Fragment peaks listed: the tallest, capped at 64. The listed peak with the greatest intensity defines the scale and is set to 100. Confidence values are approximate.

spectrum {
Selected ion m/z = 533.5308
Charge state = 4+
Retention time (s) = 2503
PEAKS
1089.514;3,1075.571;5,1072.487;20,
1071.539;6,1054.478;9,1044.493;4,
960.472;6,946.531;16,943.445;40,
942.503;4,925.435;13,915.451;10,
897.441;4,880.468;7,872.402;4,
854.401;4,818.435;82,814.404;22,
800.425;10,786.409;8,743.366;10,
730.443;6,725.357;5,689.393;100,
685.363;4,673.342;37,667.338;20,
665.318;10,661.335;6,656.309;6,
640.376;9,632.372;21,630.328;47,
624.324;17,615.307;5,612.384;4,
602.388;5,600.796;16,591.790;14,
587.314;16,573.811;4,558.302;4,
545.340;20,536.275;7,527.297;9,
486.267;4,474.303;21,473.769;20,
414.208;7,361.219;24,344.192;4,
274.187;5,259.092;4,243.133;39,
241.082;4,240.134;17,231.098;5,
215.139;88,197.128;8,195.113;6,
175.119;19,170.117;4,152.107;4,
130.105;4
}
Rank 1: LEESLREQAEKEGSALSVR
Assignment confidence: 99%
PTMs: none
Formula: C88H151N27O34
Calculated monoisotopic mass: 2130.0917 Da
Intensity explained: 65%
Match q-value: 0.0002
Protein: ATP-sensitive inward rectifier potassium channel 10 (Kcnj10, Q9JM63)
Protein positions: 357-375
Organism: Mus musculus
Observed mass: 2130.094 Da
Stretches of unproven order: L5-Q8
Fragment assignments: 175.119 is y1, 215.139 is a2, 231.098 is int EE-28, 241.082 is int EE-18, 243.133 is b2, 259.092 is int EE, 274.187 is y2, 344.192 is y3-17, 361.219 is y3, 414.208 is int REQ, 473.769 is y9^2, 474.303 is y4, 486.267 is int ESLR, 527.297 is int LREQ, 545.340 is y5, 558.302 is y15^3, 573.811 is y11^2, 587.314 is y16^3, 630.328 is y17^3, 632.372 is y6, 673.342 is y18^3, 689.393 is y7, 800.425 is y8-18, 818.435 is y8, 880.468 is y16^2, 946.531 is y9, 1075.571 is y10

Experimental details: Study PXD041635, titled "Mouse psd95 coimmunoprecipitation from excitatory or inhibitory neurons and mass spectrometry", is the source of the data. The sample was sourced from Mus musculus. Sample conditions: genotype: PSD95-GFP knock-in, Cre in vGAT inhibitory neurons; neuron type: inhibitory; extract: GFP nanobody pull-down of PSD95 complexes. The protease used was trypsin. For these measurements the instrument was LTQ and fragmentation was done by HCD.